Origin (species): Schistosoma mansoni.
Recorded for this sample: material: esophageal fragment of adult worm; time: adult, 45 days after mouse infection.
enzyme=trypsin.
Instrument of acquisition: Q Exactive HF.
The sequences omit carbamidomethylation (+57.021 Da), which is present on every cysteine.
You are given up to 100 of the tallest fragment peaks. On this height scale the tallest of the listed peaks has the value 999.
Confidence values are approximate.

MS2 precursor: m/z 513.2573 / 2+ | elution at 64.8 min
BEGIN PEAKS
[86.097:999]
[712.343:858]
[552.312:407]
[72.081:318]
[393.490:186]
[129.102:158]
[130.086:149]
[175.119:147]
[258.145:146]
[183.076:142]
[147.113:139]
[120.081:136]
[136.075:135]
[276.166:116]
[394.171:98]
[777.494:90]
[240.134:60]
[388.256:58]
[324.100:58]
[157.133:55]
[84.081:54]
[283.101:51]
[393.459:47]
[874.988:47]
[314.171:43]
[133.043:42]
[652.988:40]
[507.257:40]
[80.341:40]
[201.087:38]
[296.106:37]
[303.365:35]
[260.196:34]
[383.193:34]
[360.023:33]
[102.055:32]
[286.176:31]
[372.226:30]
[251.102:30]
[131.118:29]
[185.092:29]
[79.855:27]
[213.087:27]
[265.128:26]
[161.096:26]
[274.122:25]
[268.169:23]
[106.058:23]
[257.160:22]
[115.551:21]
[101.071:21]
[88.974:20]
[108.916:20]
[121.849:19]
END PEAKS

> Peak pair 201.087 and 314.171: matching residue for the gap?
A gap of 113.084 fits leucine or isoleucine (L/I), residue mass 113.084.

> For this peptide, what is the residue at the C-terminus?
Residue: arginine (R).

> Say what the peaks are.
175.12 [y1], 276.17 [y2], 552.31 [y4], 712.34 [y5], 201.09 [b2], 314.17 [b3], 372.23 [y3-NH3], 183.08 [b2-H2O], 102.06 [a1], 286.18 [a3], 274.12 [int(LC)], 296.11 [int(CY-CO)], 324.10 [int(CY)], 86.10 [immonium L/I], 133.04 [immonium C(cam)], 136.08 [immonium Y]

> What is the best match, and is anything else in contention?
(+42.01)-SALCYLTR
ID confidence: 99%
Alternative assignments: none

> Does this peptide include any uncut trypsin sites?
No missed cleavages.